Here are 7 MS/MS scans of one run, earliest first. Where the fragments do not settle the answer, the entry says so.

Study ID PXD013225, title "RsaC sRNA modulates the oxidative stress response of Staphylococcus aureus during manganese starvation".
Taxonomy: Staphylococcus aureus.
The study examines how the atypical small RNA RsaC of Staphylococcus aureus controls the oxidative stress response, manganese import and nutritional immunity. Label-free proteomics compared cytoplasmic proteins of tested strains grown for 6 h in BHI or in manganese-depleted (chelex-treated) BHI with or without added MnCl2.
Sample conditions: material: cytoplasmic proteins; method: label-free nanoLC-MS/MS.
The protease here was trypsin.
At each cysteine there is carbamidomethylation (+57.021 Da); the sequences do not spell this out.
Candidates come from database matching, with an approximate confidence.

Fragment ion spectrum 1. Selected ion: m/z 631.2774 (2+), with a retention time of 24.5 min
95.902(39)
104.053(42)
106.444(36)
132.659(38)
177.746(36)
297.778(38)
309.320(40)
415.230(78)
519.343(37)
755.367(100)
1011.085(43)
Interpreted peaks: 415.23 = y4, 755.37 = y7 +PEN, 104.05 = M immonium
ID: MNSSSPENPNGK (60%)
Observed mass: 1260.540 Da

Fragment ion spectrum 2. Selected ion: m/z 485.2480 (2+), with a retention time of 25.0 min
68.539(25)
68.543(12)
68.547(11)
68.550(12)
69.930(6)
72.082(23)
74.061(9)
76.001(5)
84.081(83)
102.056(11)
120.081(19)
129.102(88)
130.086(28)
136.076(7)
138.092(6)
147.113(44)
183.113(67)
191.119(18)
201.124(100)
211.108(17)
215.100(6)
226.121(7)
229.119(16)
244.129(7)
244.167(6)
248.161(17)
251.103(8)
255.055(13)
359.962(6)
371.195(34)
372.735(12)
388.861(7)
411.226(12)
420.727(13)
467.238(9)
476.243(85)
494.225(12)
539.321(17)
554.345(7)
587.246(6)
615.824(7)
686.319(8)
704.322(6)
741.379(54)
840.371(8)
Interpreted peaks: 147.11 = y1 +K, 248.16 = y2 +T, 411.23 = y3 +Y, 539.32 = y4 +K, 741.38 = y6 +SD, 371.20 = y6 2+, 420.73 = y7 2+ +V, 229.12 = b2 +EV, 129.10 = y1-H2O, 130.09 = y1-NH3, 211.11 = b2-H2O, 704.32 = b6-H2O, 102.06 = a1, 201.12 = a2, 476.24 = precursor-H2O 2+, 244.13 = DK internal, 494.23 = SDKY internal, 72.08 = V immonium, 74.06 = T immonium, 84.08 = K-NH3 immonium, 136.08 = Y immonium
ID: EVSDKYTK (99%)
Intensity explained: 70%
Bond coverage: 6 of 7
Observed mass: 968.481 Da

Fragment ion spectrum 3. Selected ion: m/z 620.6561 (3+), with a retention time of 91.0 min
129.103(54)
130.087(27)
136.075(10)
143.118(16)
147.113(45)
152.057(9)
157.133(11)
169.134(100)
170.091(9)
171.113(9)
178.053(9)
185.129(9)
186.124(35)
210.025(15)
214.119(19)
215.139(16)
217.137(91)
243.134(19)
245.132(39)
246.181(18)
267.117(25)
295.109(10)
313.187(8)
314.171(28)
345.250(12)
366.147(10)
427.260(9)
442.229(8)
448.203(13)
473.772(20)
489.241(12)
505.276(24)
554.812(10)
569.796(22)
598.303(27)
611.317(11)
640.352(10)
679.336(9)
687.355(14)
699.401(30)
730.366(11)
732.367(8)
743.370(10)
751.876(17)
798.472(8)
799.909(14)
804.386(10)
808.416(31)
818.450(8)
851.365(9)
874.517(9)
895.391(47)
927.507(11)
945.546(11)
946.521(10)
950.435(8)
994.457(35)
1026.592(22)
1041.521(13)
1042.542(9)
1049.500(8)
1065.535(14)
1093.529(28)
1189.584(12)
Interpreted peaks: 489.24 = y4, 804.39 = y7 +DTV, 1189.58 = y10 +EQK, 687.36 = y12 2+ +AI, 751.88 = y13 2+ +E, 808.42 = y14 2+ +L, 245.13 = b2 +LM, 743.37 = y13-NH3 2+, 799.91 = y14-NH3 2+, 217.14 = a2, 314.17 = LEA internal, 442.23 = AIEQ internal
ID: LMLEAIEQKDTVKNNN (90%)
Intensity explained: 23%
Bond coverage: 6 of 15
Observed mass: 1858.946 Da

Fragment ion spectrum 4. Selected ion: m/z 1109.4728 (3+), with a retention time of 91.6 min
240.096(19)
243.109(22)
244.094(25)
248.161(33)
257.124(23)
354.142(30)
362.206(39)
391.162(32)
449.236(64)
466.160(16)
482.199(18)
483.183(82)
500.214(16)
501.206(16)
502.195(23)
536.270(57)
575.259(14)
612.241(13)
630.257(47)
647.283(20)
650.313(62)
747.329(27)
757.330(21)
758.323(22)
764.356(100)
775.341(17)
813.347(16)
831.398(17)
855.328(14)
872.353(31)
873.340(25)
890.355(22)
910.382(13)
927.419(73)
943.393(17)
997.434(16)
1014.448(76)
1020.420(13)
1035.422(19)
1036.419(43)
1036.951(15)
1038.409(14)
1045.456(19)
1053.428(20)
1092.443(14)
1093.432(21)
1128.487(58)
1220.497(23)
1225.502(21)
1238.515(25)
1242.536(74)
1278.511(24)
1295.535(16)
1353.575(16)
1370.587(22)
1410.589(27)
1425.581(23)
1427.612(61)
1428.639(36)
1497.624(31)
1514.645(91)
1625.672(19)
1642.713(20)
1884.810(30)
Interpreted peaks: 248.16 = y2 +TK, 362.21 = y3 +N, 449.24 = y4 +S, 536.27 = y5 +S, 650.31 = y6 +N, 764.36 = y7 +N, 927.42 = y8 +Y, 1014.45 = y9 +S, 1128.49 = y10 +N, 1242.54 = y11 +N, 1370.59 = y12 +Q, 1427.61 = y13 +G, 1514.65 = y14 +S, 1642.71 = y15 +Q, 1884.81 = y18 +GGQ, 257.12 = b2 +QQ, 500.21 = b4 +NE, 647.28 = b5 +F, 775.34 = b6 +Q, 890.36 = b7 +D, 1053.43 = b8 +Y, 1238.52 = b10 +GQ, 1295.54 = b11 +G, 747.33 = y7-NH3, 910.38 = y8-NH3, 997.43 = y9-NH3, 1225.50 = y11-NH3, 1353.58 = y12-NH3, 1410.59 = y13-NH3, 1497.62 = y14-NH3, 1625.67 = y15-NH3, 813.35 = y15-NH3 2+, 240.10 = b2-NH3, 354.14 = b3-NH3, 482.20 = b4-H2O, 483.18 = b4-NH3, 630.26 = b5-NH3, 757.33 = b6-H2O, 758.32 = b6-NH3, 872.35 = b7-H2O, 873.34 = b7-NH3, 1035.42 = b8-H2O, 1036.42 = b8-NH3, 1092.44 = b9-H2O, 1093.43 = b9-NH3, 1220.50 = b10-H2O, 1278.51 = b11-NH3, 1425.58 = b12-NH3, 243.11 = QN internal, 244.09 = NE internal, 391.16 = NEF internal
ID: QQNEFQDYGQGFGGQQSGQNNSYNNSSNTK (99%)
Intensity explained: 88%
Bond coverage: 23 of 29
Observed mass: 3325.397 Da

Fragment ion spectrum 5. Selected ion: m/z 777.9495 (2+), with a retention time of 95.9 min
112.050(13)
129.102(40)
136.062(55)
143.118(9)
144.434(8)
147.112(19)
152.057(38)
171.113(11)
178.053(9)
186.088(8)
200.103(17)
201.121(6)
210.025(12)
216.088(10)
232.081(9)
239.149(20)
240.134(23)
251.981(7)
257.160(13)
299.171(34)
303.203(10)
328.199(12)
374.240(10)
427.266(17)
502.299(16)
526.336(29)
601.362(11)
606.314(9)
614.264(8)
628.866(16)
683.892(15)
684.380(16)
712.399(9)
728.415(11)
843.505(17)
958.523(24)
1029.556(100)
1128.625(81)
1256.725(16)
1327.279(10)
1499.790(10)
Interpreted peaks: 147.11 = y1 +K, 303.20 = y3 +GV, 374.24 = y4 +A, 502.30 = y5 +Q, 601.36 = y6 +V, 958.52 = y9 +DEL, 1029.56 = y10 +A, 1128.63 = y11 +V, 1256.73 = y12 +K, 628.87 = y12 2+, 728.42 = y14 2+ +AQ, 171.11 = b2 +VA, 299.17 = b3 +Q, 427.27 = b4 +K, 526.34 = b5 +V, 712.40 = b7 +AD, 129.10 = y1-H2O, 683.89 = y13-H2O 2+, 684.38 = y13-NH3 2+, 143.12 = a2, 200.10 = AQ internal, 257.16 = QK internal, 328.20 = AQK internal
ID: VAQKVADELVQAGVK (99%)
Intensity explained: 66%
Bond coverage: 12 of 14
Observed mass: 1553.884 Da

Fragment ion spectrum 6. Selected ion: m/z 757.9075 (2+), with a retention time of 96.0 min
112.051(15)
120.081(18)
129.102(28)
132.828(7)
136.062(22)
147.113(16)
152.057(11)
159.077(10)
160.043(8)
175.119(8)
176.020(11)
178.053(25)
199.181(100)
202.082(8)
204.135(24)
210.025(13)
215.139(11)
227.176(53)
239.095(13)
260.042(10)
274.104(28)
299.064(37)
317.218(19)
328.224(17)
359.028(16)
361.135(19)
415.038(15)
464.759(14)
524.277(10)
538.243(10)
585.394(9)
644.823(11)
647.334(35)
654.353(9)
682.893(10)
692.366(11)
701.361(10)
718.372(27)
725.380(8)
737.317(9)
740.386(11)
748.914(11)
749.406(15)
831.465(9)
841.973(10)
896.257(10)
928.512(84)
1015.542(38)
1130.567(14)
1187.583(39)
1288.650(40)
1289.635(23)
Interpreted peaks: 147.11 = y1 +K, 204.14 = y2 +G, 317.22 = y3 +L, 647.33 = y6 +SNE, 718.37 = y7 +A, 831.47 = y8 +L, 928.51 = y9 +P, 464.76 = y9 2+, 1015.54 = y10 +S, 1130.57 = y11 +D, 1187.58 = y12 +G, 1288.65 = y13 +T, 644.82 = y13 2+, 701.36 = y14 2+ +L, 227.18 = b2 +LL, 328.22 = b3 +T, 129.10 = y1-H2O, 692.37 = y14-H2O 2+, 199.18 = a2, 159.08 = TG internal, 202.08 = SN internal, 215.14 = LT internal, 274.10 = TGD internal, 361.14 = TGDS internal
ID: LLTGDSPLASNELGK (99%)
Intensity explained: 64%
Bond coverage: 12 of 14
Observed mass: 1513.800 Da

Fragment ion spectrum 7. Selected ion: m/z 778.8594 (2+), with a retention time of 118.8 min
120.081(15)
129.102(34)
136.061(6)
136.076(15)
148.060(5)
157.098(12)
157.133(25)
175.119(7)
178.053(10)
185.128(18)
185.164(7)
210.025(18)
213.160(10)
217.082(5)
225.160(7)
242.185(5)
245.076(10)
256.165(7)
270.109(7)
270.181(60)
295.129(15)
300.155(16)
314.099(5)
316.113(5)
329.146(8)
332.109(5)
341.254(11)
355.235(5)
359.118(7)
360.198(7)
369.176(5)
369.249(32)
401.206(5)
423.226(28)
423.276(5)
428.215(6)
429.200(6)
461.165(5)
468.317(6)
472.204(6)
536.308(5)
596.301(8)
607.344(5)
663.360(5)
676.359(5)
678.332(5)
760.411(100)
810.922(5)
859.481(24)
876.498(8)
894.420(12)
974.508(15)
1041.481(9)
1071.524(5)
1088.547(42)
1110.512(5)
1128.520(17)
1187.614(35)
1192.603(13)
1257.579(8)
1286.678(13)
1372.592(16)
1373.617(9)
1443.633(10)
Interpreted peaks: 148.06 = y1 +E, 295.13 = y2 +F, 423.23 = y3 +K, 536.31 = y4 +L, 607.34 = y5 +A, 894.42 = y8 +DGD, 1041.48 = y9 +F, 1128.52 = y10 +S, 1257.58 = y11 +E, 1372.59 = y12 +D, 1443.63 = y13 +A, 185.13 = b2 +IA, 300.16 = b3 +D, 429.20 = b4 +E, 1110.51 = y10-H2O, 157.13 = a2, 401.21 = a4, 314.10 = DES-H2O internal, 316.11 = ADE internal, 332.11 = DES internal, 359.12 = DGDA internal, 120.08 = F immonium
ID: IADESFDGDALKFE (99%)
Intensity explained: 29%
Bond coverage: 11 of 13
Observed mass: 1555.704 Da
Likely co-fragmented peptide: GVIVVNDVPGFVANR (2+, m/z 778.44): 157.10 = b2, 175.12 = y1, 270.18 = b3, 360.20 = y3, 369.25 = b4, 468.32 = b5, 663.36 = y6, 760.41 = y7, 859.48 = y8, 974.51 = y9, 1088.55 = y10, 1187.61 = y11, 1286.68 = y12